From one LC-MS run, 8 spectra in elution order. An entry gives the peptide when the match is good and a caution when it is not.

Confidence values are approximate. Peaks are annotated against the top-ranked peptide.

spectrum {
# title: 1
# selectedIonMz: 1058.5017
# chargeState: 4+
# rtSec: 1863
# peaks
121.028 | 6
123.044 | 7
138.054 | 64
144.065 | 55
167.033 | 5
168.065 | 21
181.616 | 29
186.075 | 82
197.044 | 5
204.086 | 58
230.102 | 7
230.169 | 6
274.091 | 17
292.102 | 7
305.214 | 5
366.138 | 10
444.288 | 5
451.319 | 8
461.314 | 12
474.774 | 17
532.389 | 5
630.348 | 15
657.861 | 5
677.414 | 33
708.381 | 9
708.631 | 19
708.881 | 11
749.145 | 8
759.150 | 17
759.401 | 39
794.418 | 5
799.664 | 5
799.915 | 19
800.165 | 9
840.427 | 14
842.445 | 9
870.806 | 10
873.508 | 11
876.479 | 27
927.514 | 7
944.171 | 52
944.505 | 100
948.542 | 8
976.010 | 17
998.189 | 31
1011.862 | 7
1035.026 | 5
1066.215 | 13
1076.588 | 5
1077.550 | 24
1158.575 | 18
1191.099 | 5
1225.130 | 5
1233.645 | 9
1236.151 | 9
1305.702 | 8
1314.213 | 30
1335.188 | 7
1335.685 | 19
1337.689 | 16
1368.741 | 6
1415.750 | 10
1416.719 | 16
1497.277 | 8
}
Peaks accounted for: 451.319: y(1)+ +K(+304.21), 677.414: y(3)+ +PE, 948.542: y(5)+ +RD, 474.774: y(5)++, 630.348: y(8)++ +VPD, 842.445: y(12)++, 461.314: b(1)+ +(+304.21)-R, 873.508: b(5)+, 1368.741: b(10)+, 976.010: b(15)++, 927.514: b(6)-NH3+, 532.389: a(2)+, 138.054: ox HexNAc fragment, 144.065: ox HexNAc fragment, 168.065: ox HexNAc-2H2O, 186.075: ox HexNAc-H2O, 204.086: ox HexNAc, 274.091: ox NeuAc-H2O, 292.102: ox NeuAc, 366.138: ox HexHexNAc, 708.381: Y1++++, 876.479: Y0+++, 944.171: Y1+++, 1314.213: Y0++, 1415.750: Y1++, 305.214: whole tag, 708.631: Y1++++ 13C, 708.881: Y1++++ 13C2, 944.505: Y1+++ 13C
Rank 1: (+304.21)-RVPSEAPPTEVPDRDPEK(+304.21) plus O-linked sugar of composition HexNAc2Hex2NeuAc3 (+1603.551 Da), site not determined (90%)

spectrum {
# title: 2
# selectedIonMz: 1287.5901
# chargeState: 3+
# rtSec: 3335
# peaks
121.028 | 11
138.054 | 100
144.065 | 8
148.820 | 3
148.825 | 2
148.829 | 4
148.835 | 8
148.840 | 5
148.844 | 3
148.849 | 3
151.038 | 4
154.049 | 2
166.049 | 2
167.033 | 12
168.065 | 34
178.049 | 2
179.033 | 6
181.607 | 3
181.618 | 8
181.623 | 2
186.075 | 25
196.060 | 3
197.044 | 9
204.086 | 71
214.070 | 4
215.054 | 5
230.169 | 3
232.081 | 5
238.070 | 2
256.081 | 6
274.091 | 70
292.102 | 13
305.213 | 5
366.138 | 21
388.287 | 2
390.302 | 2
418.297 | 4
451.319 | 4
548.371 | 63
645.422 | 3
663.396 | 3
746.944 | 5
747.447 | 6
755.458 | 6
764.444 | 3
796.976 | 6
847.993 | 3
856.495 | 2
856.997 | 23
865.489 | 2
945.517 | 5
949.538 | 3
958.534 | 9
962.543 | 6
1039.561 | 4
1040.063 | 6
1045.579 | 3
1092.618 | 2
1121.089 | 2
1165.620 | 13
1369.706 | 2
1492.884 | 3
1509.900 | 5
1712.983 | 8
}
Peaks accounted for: 451.319: y(1)+ +K(+304.21), 548.371: y(2)+ +P, 663.396: y(3)+ +D, 764.444: y(4)+ +T, 865.489: y(5)+ +T, 1092.618: y(7)+ +NL, 418.297: b(1)+ +(+304.21)-L, 645.422: b(3)+ +NL, 962.543: b(6)+ +TTD, 945.517: b(6)-NH3+, 390.302: a(1)+, 138.054: ox HexNAc fragment, 144.065: ox HexNAc fragment, 168.065: ox HexNAc-2H2O, 186.075: ox HexNAc-H2O, 204.086: ox HexNAc, 274.091: ox NeuAc-H2O, 292.102: ox NeuAc, 366.138: ox HexHexNAc, 755.458: Y0++, 856.997: Y1++, 958.534: Y2++, 1039.561: Y3++, 1509.900: Y0+, 1712.983: Y1+, 305.213: whole tag, 1040.063: Y3++ 13C
Rank 1: (+304.21)-LNLTTDPK(+304.21), glycosylated (about 2351 Da of glycan, composition uncertain) (90%)

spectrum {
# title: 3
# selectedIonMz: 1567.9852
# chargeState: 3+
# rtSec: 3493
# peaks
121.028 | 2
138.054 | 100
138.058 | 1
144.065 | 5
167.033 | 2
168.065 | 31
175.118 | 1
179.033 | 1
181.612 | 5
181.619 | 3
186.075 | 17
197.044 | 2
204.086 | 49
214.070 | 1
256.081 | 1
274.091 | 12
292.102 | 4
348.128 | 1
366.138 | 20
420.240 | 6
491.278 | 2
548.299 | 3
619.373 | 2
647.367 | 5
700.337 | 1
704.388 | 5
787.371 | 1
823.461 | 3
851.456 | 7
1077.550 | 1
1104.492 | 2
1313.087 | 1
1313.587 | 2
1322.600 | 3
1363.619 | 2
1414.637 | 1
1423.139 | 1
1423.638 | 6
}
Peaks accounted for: none made
Rank 1: unidentified

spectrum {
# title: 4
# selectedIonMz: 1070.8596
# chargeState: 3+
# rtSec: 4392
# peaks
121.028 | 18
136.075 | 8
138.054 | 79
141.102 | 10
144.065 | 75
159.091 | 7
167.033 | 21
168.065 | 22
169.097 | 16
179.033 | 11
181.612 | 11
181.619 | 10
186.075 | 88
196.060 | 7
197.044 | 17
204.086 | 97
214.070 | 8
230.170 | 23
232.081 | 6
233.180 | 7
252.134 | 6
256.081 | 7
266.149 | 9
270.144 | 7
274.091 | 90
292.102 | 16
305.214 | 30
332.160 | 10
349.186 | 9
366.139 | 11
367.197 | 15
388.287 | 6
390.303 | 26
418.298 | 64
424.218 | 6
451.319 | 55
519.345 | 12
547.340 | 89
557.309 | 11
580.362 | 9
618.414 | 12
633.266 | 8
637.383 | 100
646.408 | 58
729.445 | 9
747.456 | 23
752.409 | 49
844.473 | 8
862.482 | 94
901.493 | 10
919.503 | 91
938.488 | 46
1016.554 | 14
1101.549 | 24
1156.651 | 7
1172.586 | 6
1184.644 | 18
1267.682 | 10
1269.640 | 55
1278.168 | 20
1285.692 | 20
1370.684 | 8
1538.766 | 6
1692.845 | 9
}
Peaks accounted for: none made
Rank 1: none found

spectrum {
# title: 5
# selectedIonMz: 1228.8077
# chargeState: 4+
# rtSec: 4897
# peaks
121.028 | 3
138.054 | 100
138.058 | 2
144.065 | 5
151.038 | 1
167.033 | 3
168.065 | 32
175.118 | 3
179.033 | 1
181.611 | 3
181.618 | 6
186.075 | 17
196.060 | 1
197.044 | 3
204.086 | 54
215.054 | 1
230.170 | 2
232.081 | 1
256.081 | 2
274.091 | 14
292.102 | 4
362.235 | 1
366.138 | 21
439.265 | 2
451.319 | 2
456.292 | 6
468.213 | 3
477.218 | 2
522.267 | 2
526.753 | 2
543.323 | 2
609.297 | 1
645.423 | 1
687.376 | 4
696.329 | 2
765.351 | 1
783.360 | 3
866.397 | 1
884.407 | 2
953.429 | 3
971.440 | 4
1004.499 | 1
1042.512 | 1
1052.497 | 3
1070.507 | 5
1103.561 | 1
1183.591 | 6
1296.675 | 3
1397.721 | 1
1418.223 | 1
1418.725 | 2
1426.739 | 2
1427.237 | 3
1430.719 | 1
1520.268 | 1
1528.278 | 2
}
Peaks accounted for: 175.118: y(1)+ +R, 456.292: y(4)+ +PAI, 543.323: y(5)+ +S, 687.376: y(7)+ +GS, 362.235: b(1)+ +(+304.21)-G, 522.267: b(2)+ +C(+57.02), 609.297: b(3)+ +S, 696.329: b(4)+ +S, 783.360: b(5)+ +S, 884.407: b(6)+ +T, 971.440: b(7)+ +S, 1070.507: b(8)+ +V, 1183.591: b(9)+ +L, 1296.675: b(10)+ +L, 1397.721: b(11)+ +T, 439.265: y(4)-NH3+, 765.351: b(5)-H2O+, 866.397: b(6)-H2O+, 953.429: b(7)-H2O+, 1052.497: b(8)-H2O+, 1042.512: a(8)+, 138.054: ox HexNAc fragment, 144.065: ox HexNAc fragment, 168.065: ox HexNAc-2H2O, 186.075: ox HexNAc-H2O, 204.086: ox HexNAc, 274.091: ox NeuAc-H2O, 292.102: ox NeuAc, 366.138: ox HexHexNAc, 1426.739: Y0++, 1528.278: Y1++, 1427.237: Y0++ 13C
Rank 1: (+304.21)-GC(+57.02)SSSTSVLLTLDNNVVNGSSPAIR with an N-glycan of about 2060 Da, composition not settled (90%)

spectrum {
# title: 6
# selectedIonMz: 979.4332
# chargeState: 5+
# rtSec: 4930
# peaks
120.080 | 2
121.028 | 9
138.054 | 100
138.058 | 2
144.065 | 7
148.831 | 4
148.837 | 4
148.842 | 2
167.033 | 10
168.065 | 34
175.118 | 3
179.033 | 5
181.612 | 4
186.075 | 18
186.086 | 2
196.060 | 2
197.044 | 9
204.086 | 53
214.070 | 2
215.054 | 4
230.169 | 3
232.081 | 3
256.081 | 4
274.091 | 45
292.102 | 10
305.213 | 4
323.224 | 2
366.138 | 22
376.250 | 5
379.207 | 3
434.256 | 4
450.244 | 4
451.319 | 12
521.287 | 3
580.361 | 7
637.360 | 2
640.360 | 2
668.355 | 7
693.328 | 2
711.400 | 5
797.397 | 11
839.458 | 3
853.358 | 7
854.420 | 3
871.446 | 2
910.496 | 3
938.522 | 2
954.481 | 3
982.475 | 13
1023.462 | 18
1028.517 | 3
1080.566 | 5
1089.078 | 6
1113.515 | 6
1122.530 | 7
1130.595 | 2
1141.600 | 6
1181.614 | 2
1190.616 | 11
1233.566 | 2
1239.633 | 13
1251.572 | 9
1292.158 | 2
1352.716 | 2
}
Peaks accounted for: 451.319: y(1)+ +K(+304.21), 580.361: y(2)+ +E, 711.400: y(3)+ +M, 839.458: y(4)+ +Q, 910.496: y(5)+ +A, 1239.633: y(8)+ +PTM, 1352.716: y(9)+ +L, 376.250: b(1)+ +(+304.21)-A, 637.360: b(3)+ +FN, 938.522: b(6)+ +STL, 668.355: y(9)-NH3++, 138.054: ox HexNAc fragment, 144.065: ox HexNAc fragment, 168.065: ox HexNAc-2H2O, 186.075: ox HexNAc-H2O, 204.086: ox HexNAc, 274.091: ox NeuAc-H2O, 292.102: ox NeuAc, 366.138: ox HexHexNAc, 1089.078: Y0++, 1190.616: Y1++, 1292.158: Y2++, 120.080: immonium F, 305.213: whole tag
Rank 1: (+304.21)-AFNSTLPTMAQMEK(+304.21), glycosylated (about 2716 Da of glycan, composition uncertain) (90%)

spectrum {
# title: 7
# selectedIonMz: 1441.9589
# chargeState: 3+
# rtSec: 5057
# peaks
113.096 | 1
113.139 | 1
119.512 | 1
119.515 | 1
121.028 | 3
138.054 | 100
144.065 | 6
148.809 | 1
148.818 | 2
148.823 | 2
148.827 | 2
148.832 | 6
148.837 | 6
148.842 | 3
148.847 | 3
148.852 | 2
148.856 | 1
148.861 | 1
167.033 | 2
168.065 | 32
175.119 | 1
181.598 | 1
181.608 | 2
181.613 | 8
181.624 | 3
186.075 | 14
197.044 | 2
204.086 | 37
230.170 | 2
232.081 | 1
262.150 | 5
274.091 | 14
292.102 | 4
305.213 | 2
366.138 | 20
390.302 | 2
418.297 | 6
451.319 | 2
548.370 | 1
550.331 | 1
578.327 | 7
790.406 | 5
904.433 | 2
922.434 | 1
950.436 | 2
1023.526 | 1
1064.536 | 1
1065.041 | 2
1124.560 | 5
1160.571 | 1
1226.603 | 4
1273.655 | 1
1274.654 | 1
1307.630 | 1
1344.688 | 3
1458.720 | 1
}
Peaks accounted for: none made
Rank 1: none found

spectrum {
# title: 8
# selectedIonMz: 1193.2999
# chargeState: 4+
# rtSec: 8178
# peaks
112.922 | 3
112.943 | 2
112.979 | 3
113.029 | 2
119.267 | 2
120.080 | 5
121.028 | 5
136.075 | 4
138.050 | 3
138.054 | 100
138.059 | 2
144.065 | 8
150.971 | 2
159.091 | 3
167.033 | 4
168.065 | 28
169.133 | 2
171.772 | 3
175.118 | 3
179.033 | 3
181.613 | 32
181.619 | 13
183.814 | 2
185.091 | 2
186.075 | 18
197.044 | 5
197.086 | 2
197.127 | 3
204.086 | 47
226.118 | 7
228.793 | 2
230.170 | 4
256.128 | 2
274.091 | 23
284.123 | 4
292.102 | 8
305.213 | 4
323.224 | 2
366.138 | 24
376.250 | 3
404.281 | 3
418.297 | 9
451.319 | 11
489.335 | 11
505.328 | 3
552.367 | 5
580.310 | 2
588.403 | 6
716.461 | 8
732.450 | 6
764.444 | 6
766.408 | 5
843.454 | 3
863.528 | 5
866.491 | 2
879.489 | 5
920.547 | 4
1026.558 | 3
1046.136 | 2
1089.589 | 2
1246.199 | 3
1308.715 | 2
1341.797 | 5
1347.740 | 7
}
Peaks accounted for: 451.319: y(1)+ +K(+304.21), 552.367: y(2)+ +T, 418.297: b(1)+ +(+304.21)-I, 489.335: b(2)+ +A, 588.403: b(3)+ +V, 716.461: b(4)+ +Q, 863.528: b(5)+ +F, 920.547: b(6)+ +G, 1308.715: b(10)+, 138.054: ox HexNAc fragment, 144.065: ox HexNAc fragment, 168.065: ox HexNAc-2H2O, 186.075: ox HexNAc-H2O, 204.086: ox HexNAc, 274.091: ox NeuAc-H2O, 292.102: ox NeuAc, 366.138: ox HexHexNAc, 1246.199: Y0++, 1347.740: Y1++, 120.080: immonium F, 159.091: immonium W, 305.213: whole tag
Rank 1: (+304.21)-IAVQFGPGFSWIAN(+2278.81)FTK(+304.21) (90%)
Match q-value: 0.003

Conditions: The material is from Homo sapiens. Digest: trypsin. Data were collected with HCD fragmentation on Orbitrap Eclipse.